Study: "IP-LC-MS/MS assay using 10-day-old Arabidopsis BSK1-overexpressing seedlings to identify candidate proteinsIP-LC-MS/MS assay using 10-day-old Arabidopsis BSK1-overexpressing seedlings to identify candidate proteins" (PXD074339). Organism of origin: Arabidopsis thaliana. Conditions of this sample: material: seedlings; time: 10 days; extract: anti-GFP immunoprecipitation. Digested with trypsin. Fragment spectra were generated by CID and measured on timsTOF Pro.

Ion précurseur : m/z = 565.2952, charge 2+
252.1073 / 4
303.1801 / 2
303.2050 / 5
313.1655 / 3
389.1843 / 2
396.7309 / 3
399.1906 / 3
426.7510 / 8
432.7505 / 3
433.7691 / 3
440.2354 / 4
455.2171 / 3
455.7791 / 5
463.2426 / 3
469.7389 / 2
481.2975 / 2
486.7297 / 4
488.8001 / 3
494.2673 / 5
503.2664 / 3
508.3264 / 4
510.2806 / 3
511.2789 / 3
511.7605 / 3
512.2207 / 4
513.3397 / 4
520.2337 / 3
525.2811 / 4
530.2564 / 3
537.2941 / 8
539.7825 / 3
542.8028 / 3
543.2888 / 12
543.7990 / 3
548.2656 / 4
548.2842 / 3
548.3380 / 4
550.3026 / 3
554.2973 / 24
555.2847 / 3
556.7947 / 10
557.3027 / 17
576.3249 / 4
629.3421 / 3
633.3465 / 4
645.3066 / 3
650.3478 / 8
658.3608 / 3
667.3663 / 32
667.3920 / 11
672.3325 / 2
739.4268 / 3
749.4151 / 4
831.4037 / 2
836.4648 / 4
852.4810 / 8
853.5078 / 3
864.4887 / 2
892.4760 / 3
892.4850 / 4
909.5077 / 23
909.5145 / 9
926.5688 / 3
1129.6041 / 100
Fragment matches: 303.1801 is y2 +QR | 440.2354 is y3 +H | 667.3663 is y5 +LN | 852.4810 is y6 +K[Carbamidomethyl] | 426.7510 is y6^2+ | 909.5077 is y7 +G | 576.3249 is b5 | 650.3478 is y5-NH3 | 892.4760 is y7-NH3 | 469.7389 is b8-NH3^2+ | 556.7947 is precursor-NH3^2+
Call: GYGK[Carbamidomethyl]LNHQR [good, 90%]
Modifications: carbamidomethylation on K4
Chemical formula: C48H76N18O14
Calculated mass: 1128.5788 Da
Precursor error: -2.6 ppm
Bonds covered: 6 of 8
Neutral mass: 1128.576 Da
Residues whose order the peaks leave open: G1-Y2, Q8-R9